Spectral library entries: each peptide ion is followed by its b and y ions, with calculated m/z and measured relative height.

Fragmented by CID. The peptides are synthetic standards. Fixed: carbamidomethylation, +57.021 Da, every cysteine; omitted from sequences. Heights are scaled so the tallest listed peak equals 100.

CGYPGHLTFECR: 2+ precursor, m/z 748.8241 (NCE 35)
218.059 2 = b2
335.150 19 = y2
336.632 5 = b6++
381.123 41 = b3
393.174 2 = b7++
413.200 3 = y6++
443.697 2 = b8++
464.192 8 = y3
478.175 2 = b4
481.729 9 = y7++
510.240 3 = y8++
517.232 2 = b9++
535.197 3 = b5
558.766 75 = y9++
581.753 8 = b10++
611.261 16 = y4
640.298 27 = y10++
661.768 3 = b11++
668.809 5 = y11++
672.256 16 = b6
712.308 62 = y5
785.340 12 = b7
825.392 27 = y6
886.388 6 = b8
962.451 8 = y7
1019.473 11 = y8
1033.456 5 = b9
1116.526 100 = y9
1162.499 9 = b10
1279.589 5 = y10
1322.529 3 = b11

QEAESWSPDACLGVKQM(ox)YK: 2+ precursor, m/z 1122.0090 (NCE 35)
457.212 5 = y3
585.270 10 = y4
713.365 45 = y5
731.299 10 = b6
756.863 15 = y13++
812.433 5 = y6
818.332 5 = b7
869.455 25 = y7
893.907 50 = b16++
957.940 10 = y16++
982.539 10 = y8
993.458 40 = y17++
1030.411 15 = b9
1048.956 15 = b18++
1057.980 10 = y18++
1142.570 15 = y9
1213.607 100 = y10
1328.634 10 = y11
1374.563 5 = b12
1425.687 80 = y12
1512.719 40 = y13
1698.798 5 = y14
1785.830 10 = y15
1786.807 10 = b16

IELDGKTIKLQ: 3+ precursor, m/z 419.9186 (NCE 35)
147.076 2 = y1
243.134 29 = b2
301.697 4 = y5++
328.684 3 = b6++
356.218 3 = b3
365.745 2 = y6++
379.208 2 = b7++
388.255 5 = y3
394.255 56 = y7++
435.750 2 = b8++
451.769 4 = y8++
471.245 19 = b4
499.798 15 = b9++
501.340 5 = y4
508.311 100 = y9++
528.266 2 = b5
556.340 6 = b10++
572.832 64 = y10++
602.387 8 = y5
656.361 3 = b6